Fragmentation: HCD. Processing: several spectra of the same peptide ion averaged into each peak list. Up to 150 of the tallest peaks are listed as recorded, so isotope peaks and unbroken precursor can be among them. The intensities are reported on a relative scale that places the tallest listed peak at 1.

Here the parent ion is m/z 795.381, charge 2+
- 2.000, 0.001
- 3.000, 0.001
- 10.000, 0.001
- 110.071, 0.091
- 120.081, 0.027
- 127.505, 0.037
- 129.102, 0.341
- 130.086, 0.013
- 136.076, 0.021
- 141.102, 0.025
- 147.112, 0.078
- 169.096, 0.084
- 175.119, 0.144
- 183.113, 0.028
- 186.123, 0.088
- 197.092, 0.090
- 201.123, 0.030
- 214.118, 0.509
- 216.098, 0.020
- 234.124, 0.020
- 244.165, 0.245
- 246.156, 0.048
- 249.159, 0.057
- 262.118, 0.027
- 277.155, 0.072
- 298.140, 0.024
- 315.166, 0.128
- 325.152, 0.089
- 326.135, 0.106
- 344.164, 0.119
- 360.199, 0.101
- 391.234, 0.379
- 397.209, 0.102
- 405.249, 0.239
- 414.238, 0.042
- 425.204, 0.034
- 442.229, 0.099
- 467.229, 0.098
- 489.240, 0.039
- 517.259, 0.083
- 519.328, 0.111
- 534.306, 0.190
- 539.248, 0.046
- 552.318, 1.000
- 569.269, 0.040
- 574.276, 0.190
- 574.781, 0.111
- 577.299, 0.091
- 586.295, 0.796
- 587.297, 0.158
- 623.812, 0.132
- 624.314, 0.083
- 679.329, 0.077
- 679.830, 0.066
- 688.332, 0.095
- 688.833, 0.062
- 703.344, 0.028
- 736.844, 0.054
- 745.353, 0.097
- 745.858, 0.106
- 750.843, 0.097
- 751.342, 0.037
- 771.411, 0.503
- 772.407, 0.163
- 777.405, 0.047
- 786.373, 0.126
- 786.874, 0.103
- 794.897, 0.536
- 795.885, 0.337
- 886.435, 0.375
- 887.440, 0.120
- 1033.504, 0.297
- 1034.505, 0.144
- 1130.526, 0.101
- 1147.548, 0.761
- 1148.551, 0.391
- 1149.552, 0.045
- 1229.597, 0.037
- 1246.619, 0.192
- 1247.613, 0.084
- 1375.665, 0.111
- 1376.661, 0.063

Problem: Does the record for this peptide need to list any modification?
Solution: Yes, it is modified: carboxymethylation on K8.

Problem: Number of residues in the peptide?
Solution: 13 residues long.

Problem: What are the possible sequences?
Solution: VNEVNFDK[Carboxymethyl]PENAR
P(correct): 99%
Alternatives: none in contention

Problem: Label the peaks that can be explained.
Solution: y1 +R (175.119) | y2 +A (246.156) | y3 +N (360.199) | y4 +E (489.240) | y5 +P (586.295) | b2 +VN (214.118) | b4 +EV (442.229) | b6 +NF (703.344) | y5-17 (569.269) | y9-18 (1130.526) | y10-18 (1229.597) | y12-18^2 (736.844) | b2-17 (197.092) | b3-18 (325.152) | b3-17 (326.135) | b4-17 (425.204) | b5-17 (539.248) | a2 (186.123) | a3 (315.166) | a4 (414.238) | precursor-18^2 (786.373) | immonium F (120.081) | y5 iso1 (587.297) | precursor-18^2 iso1 (786.874)